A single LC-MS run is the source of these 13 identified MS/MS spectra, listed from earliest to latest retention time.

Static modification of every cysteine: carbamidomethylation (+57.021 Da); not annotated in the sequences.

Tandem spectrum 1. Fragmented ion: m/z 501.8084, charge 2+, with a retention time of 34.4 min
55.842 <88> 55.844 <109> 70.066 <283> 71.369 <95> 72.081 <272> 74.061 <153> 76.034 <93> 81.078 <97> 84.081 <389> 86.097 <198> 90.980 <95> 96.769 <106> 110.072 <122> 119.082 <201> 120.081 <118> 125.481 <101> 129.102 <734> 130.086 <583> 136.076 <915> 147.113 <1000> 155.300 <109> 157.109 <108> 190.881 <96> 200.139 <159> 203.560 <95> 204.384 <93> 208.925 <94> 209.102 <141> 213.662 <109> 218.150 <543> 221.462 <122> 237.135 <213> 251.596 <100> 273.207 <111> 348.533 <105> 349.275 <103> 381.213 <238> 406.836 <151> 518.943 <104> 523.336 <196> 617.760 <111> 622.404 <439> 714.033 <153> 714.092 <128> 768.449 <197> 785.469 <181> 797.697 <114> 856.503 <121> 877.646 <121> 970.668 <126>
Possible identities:
1. RGPLVVYAK - 99%
Share of listed intensity explained: 60%
Fragment annotation:
70.07	P immonium
72.08	V immonium
84.08	K-NH3 immonium
86.10	L/I immonium
129.10	y1-H2O
130.09	y1-NH3
136.08	Y immonium
147.11	y1
200.14	y2-H2O
218.15	y2
381.21	y3
523.34	b5
622.40	b6
785.47	b7
856.50	b8

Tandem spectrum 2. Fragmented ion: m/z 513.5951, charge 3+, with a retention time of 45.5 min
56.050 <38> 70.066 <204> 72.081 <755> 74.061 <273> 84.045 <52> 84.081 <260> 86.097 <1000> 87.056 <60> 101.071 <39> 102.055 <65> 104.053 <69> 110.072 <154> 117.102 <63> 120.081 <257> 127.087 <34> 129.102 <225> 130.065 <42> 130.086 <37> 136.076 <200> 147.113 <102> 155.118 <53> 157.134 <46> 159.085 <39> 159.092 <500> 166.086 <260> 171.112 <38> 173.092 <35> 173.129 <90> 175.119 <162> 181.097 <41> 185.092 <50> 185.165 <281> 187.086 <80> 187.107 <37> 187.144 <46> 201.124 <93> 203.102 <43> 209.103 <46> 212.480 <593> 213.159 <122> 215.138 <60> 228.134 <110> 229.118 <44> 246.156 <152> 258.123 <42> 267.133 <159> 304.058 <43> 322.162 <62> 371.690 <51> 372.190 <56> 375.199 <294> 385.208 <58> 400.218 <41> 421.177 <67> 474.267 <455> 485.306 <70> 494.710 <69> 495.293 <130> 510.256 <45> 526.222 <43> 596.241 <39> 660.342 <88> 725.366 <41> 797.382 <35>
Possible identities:
1. IVAHTNGDAWVEAR - 90%
Share of listed intensity explained: 54%
Fragment annotation:
72.08	V immonium
74.06	T immonium
84.05	E-H2O immonium
86.10	L/I immonium
87.06	N immonium
102.06	E immonium
110.07	H immonium
159.09	W immonium
171.11	int(VA)
175.12	y1
185.17	a2
201.12	int(VE-CO)
209.10	int(AH)
213.16	b2
229.12	int(VE)
246.16	y2
258.12	int(AW)
322.16	y5-NH3++
375.20	y3
474.27	y4
660.34	y5

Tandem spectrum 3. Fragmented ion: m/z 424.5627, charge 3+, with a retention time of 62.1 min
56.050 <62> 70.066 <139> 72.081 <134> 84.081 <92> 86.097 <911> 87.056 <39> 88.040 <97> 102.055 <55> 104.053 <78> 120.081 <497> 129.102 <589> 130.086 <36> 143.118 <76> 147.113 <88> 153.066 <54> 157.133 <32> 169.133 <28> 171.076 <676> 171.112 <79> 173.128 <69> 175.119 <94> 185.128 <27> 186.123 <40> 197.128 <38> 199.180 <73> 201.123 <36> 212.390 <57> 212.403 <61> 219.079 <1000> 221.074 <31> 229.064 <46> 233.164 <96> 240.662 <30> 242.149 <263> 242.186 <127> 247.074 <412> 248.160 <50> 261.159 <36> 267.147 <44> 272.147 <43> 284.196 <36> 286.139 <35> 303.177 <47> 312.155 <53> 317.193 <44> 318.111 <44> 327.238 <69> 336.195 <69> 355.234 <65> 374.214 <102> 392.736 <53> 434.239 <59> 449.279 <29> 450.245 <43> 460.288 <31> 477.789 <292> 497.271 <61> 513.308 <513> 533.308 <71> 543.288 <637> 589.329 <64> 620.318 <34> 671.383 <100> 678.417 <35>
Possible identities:
1. DMAGLLKPEAAR - 99%
Share of listed intensity explained: 60%
Fragment annotation:
70.07	P immonium
84.08	K-NH3 immonium
86.10	L/I immonium
88.04	a1
102.06	E immonium
104.05	M immonium
143.12	int(GL-CO)
171.11	int(GL)
175.12	y1
219.08	a2
229.06	b2-H2O
242.15	int(AGL)
242.19	int(LK)
247.07	b2
272.15	y5++
284.20	int(GLL)
317.19	y3
318.11	b3
336.20	y6++
355.23	int(AGLL)
392.74	y7++
449.28	y8++
477.79	y9++
513.31	y10++
543.29	y5
671.38	y6

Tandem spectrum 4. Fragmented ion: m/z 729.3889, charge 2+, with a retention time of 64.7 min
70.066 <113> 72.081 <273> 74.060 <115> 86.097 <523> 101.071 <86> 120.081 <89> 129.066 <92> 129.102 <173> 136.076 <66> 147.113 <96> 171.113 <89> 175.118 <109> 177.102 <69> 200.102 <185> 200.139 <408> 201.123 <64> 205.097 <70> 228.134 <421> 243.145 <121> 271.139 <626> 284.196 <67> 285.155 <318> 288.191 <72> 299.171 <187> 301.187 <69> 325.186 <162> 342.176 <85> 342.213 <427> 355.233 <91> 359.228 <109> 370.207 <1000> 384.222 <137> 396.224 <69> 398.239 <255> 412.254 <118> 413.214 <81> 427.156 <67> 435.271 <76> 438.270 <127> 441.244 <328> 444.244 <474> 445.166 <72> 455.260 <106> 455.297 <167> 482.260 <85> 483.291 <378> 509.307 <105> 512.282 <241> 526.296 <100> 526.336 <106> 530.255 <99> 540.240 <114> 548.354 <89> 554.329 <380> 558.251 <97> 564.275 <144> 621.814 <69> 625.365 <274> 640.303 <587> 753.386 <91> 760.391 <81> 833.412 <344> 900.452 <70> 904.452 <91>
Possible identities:
1. AGAAVIAAPTAPYER - 99%
Share of listed intensity explained: 51%
Fragment annotation:
70.07	P immonium
72.08	V immonium
74.06	T immonium
86.10	L/I immonium
101.07	a2
129.07	b2
136.08	Y immonium
175.12	y1
200.10	b3
243.15	a4
271.14	b4
284.20	int(AVI)
299.17	int(GAAV)
342.21	a5
355.23	int(AAVI)
370.21	b5
455.30	a6
483.29	b6
526.34	a7
530.26	int(PTAPY)
554.33	b7
564.28	y4
625.37	b8
833.41	y7
904.45	y8

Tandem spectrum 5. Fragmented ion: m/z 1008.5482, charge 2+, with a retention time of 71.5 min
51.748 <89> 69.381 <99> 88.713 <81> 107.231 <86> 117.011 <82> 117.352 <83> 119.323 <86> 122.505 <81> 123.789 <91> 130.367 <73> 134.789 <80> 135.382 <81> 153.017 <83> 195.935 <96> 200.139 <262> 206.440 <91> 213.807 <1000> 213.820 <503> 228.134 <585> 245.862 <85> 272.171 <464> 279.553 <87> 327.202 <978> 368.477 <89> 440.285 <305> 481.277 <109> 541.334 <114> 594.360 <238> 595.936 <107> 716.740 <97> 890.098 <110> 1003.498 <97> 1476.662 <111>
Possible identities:
1. NIVITAYSPLGNNTTGKPR - 90%
Share of listed intensity explained: 44%
Fragment annotation:
200.14	a2
228.13	b2
272.17	y2
327.20	b3
440.29	b4
541.33	b5
594.36	b6-H2O

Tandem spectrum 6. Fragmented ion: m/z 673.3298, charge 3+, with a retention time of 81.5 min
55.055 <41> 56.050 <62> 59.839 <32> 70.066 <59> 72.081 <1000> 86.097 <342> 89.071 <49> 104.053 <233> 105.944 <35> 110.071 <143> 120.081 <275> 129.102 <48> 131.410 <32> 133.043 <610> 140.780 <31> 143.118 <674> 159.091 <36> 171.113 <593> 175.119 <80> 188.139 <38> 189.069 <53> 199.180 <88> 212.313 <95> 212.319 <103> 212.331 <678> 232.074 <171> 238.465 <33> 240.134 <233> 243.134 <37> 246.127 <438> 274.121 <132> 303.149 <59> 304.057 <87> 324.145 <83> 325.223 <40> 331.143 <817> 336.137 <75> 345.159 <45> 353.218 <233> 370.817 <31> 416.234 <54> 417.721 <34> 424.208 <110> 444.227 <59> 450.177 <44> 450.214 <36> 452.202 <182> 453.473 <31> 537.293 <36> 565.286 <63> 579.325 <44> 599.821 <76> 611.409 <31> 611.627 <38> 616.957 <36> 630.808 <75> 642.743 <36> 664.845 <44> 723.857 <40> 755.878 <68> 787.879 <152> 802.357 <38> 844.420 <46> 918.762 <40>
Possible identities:
1. VACIGAWHPSNVM(ox)FSVAR - 90%
Share of listed intensity explained: 69%
Fragment annotation:
70.07	P immonium
72.08	V immonium
86.10	L/I immonium
104.05	M immonium
110.07	H immonium
120.08	F immonium
133.04	C(cam) immonium
143.12	a2
159.09	W immonium
171.11	b2
175.12	y1
232.07	int(AC)
246.13	int(CI-CO)
274.12	int(CI)
303.15	a3
324.15	int(WH)
331.14	b3
345.16	int(ACI)
416.23	a4
444.23	b4
452.20	int(GAWH)
579.33	y5
630.81	y11++
755.88	y14-CH4SO++
787.88	y14++
844.42	y15++

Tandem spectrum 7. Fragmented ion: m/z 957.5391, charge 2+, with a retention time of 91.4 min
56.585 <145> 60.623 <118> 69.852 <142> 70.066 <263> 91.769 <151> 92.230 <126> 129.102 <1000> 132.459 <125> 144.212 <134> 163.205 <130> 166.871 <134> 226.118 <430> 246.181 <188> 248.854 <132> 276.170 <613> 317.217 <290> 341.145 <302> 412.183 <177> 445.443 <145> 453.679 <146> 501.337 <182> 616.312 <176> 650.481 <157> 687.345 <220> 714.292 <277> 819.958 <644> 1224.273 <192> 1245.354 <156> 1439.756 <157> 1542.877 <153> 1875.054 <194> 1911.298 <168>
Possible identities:
1. FKPQDATTNPSLILAAVK - 90%
Share of listed intensity explained: 54%
Fragment annotation:
70.07	P immonium
129.10	y1-H2O
246.18	y2
276.17	b2
317.22	y3
341.15	int(PQD)
412.18	int(PQDA)
501.34	y5
616.31	b5
687.35	b6
819.96	y16++

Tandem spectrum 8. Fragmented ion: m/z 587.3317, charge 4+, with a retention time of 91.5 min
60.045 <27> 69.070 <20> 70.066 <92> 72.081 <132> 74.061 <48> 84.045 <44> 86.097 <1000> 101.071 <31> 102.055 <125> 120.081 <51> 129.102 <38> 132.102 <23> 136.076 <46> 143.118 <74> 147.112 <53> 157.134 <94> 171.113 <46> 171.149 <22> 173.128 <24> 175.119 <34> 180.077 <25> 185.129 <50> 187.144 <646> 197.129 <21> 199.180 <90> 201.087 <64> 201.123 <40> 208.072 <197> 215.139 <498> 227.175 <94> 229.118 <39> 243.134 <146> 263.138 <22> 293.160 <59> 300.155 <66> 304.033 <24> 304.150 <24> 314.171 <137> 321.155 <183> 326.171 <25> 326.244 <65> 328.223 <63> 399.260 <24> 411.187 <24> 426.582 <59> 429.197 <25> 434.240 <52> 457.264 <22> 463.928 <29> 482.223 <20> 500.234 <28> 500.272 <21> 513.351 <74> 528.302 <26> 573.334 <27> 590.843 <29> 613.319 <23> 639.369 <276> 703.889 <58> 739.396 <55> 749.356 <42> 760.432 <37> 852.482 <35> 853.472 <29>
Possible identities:
1. TLLEAIDAIEPPTRPTDKPLR - 99%
Share of listed intensity explained: 72%
Fragment annotation:
70.07	P immonium
74.06	a1
84.05	E-H2O immonium
86.10	L/I immonium
102.06	E immonium
157.13	int(AI-CO)
175.12	y1
185.13	int(AI)
187.14	a2
197.13	b2-H2O
199.18	int(LL-CO)
201.09	int(EA)
201.12	int(ID-CO)
215.14	b2
227.18	int(LL)
229.12	int(ID)
243.13	int(LE)
300.16	int(AID)
314.17	int(LEA)
328.22	b3
426.58	y11+++
429.20	int(EAID)
457.26	b4
513.35	y4
528.30	b5
590.84	y10++
639.37	y11++
703.89	y12++
760.43	y13++
853.47	y15++

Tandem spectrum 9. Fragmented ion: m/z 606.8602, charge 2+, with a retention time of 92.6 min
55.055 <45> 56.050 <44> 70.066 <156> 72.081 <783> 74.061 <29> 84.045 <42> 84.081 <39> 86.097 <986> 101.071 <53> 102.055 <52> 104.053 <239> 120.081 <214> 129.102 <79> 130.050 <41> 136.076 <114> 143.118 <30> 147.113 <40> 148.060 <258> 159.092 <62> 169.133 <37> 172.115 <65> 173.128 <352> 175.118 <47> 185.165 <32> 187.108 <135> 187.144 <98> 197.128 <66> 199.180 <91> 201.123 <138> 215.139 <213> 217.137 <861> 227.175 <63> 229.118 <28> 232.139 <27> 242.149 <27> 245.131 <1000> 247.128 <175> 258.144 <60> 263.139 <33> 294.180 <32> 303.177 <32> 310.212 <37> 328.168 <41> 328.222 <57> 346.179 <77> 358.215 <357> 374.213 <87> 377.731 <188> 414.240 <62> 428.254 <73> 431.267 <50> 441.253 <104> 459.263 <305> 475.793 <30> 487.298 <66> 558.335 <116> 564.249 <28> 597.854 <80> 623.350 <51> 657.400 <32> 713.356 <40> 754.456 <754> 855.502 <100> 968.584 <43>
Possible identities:
1. MLLTPVAIAAGR - 99%
Share of listed intensity explained: 74%
Fragment annotation:
70.07	P immonium
72.08	V immonium
74.06	T immonium
86.10	L/I immonium
104.05	M immonium
169.13	int(PV-CO)
175.12	y1
187.14	int(LT-CO)
197.13	int(PV)
199.18	int(LL-CO)
215.14	int(LT)
217.14	a2
227.18	int(LL)
232.14	y2
245.13	b2
303.18	y3
310.21	int(LLT-H2O)
328.22	int(LLT)
358.22	b3
374.21	y4
377.73	y8++
428.25	y9++
431.27	a4
441.25	b4-H2O
459.26	b4
475.79	y10-H2O++
487.30	y5
558.34	y6
597.85	parent-H2O++
657.40	y7
754.46	y8
855.50	y9
968.58	y10

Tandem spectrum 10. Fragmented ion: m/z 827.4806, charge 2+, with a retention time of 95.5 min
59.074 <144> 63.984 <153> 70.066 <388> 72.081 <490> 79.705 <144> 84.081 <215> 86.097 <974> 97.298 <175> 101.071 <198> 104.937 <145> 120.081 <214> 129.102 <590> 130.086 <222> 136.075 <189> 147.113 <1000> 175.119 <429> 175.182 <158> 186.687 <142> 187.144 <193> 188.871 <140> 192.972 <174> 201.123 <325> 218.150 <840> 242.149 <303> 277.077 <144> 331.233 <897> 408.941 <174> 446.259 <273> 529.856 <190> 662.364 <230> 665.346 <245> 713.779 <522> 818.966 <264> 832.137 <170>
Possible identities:
1. QLALALRDEVVDLAK - 90%
Share of listed intensity explained: 62%
Fragment annotation:
72.08	V immonium
84.08	K-NH3 immonium
86.10	L/I immonium
101.07	a1
129.10	y1-H2O
130.09	y1-NH3
147.11	y1
201.12	y2-NH3
218.15	y2
242.15	b2
331.23	y3
446.26	y4
662.36	b12++
818.97	parent-NH3++

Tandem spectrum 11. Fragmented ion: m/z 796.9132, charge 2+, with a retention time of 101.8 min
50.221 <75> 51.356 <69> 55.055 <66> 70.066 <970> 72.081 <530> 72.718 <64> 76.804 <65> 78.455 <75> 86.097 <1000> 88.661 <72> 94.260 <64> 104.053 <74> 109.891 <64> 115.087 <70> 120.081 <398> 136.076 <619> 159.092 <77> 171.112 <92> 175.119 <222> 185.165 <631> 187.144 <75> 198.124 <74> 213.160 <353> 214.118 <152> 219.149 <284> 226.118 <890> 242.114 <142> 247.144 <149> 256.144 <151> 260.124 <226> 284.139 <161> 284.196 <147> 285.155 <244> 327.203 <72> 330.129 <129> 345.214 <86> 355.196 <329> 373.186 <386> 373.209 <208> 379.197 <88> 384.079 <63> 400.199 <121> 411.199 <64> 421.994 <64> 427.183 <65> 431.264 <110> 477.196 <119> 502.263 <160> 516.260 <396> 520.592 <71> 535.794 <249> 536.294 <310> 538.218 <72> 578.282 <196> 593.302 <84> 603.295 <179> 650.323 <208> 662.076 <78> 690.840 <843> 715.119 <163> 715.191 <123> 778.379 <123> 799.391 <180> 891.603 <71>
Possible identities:
1. VIPQFMVQGGDFVR - 90%
Share of listed intensity explained: 57%
Fragment annotation:
70.07	P immonium
72.08	V immonium
86.10	L/I immonium
104.05	M immonium
120.08	F immonium
175.12	y1
185.17	a2
198.12	int(PQ-CO)
213.16	b2
219.15	int(FV-CO)
226.12	int(PQ)
247.14	int(FV)
285.16	int(VQG)
373.19	int(PQF)
578.28	y10++
593.30	y5
603.30	int(PQFMV)
650.32	y6
690.84	y12++
778.38	y7

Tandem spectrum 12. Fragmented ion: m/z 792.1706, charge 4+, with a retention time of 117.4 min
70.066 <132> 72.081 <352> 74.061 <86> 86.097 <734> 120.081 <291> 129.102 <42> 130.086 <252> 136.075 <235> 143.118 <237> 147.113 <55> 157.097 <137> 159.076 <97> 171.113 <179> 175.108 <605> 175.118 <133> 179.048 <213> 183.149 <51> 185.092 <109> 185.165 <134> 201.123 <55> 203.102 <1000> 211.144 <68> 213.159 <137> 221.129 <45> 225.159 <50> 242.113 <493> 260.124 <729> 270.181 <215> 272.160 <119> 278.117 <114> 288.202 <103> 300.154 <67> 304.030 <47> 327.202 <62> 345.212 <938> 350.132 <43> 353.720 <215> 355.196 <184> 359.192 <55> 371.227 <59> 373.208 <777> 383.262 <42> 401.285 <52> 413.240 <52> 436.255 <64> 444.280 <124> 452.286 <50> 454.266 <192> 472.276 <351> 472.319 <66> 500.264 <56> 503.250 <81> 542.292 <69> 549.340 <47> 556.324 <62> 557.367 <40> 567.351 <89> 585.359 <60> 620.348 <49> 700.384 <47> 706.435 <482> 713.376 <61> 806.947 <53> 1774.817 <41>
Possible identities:
1. TTGIVLDSGDGVTHTVPIYEGFSLPHAILR - 90%
Share of listed intensity explained: 88%
Fragment annotation:
70.07	P immonium
72.08	V immonium
74.06	a1
86.10	L/I immonium
120.08	F immonium
129.10	int(GV-CO)
136.08	Y immonium
143.12	int(GI-CO)
157.10	int(GV)
159.08	int(TG)
171.11	int(GI)
175.11	a2
175.12	y1
183.15	int(PI-CO)
185.09	b2-H2O
185.17	int(IV-CO)
201.12	int(VT)
203.10	b2
211.14	int(PI)
213.16	int(IV)
242.11	b3-H2O
260.12	b3
270.18	int(GIV)
272.16	int(TGI)
288.20	y2
345.21	a4
350.13	int(YEG)
353.72	y6++
355.20	b4-H2O
371.23	int(TGIV)
373.21	b4
383.26	int(GIVL)
401.29	y3
444.28	a5
454.27	b5-H2O
472.28	b5
472.32	y4
503.25	int(PIYE)
557.37	a6
567.35	b6-H2O
585.36	b6
620.35	y11++
700.38	b7
706.44	y6
806.95	y14++

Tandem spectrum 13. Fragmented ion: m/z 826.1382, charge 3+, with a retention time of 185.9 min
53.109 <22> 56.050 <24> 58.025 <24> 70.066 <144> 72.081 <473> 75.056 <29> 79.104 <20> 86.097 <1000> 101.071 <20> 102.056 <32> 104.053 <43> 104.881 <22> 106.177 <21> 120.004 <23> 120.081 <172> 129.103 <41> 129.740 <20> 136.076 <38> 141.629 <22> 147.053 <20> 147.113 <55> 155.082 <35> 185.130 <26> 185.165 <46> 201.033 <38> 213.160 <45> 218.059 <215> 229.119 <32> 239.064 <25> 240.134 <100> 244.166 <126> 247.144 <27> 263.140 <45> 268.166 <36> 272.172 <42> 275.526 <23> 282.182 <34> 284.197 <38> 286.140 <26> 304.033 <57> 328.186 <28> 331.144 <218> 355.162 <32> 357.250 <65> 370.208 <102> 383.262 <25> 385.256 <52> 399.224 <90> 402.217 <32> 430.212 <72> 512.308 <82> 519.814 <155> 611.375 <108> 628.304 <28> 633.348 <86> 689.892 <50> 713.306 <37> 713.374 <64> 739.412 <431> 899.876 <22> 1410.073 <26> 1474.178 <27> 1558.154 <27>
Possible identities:
1. LDVALVQNMPIALVFLPAADIPR - 90%
Share of listed intensity explained: 63%
Fragment annotation:
70.07	P immonium
72.08	V immonium
86.10	L/I immonium
101.07	Q immonium
104.05	M immonium
120.08	F immonium
185.13	int(AL)
185.17	int(LV-CO)
213.16	int(LV)
229.12	b2
240.13	int(PAA)
247.14	int(VF)
272.17	y2
282.18	int(PIA)
284.20	int(VAL)
286.14	int(DVA)
328.19	b3
355.16	int(PAAD)
370.21	y7++
383.26	int(VALV)
385.26	y3
399.22	b4
512.31	b5
611.38	b6
739.41	y7

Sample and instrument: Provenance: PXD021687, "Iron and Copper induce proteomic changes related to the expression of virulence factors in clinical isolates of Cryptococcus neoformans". Sample from Cryptococcus neoformans VNI. The study asks how combined iron and copper exposure changes the cytoplasmic proteome of two clinical isolates of Cryptococcus neoformans var. grubii VNI with high and low pathogenicity. Each isolate was grown in minimal medium with or without 50 µM iron plus 500 µM copper, in four biological replicates, and the conditions were compared by label-free quantitative proteomics. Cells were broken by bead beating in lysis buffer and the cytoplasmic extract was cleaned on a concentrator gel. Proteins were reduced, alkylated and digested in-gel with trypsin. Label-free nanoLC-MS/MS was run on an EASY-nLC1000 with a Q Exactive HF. The peptides result from digestion with trypsin. Mass spectrometer: Q Exactive HF.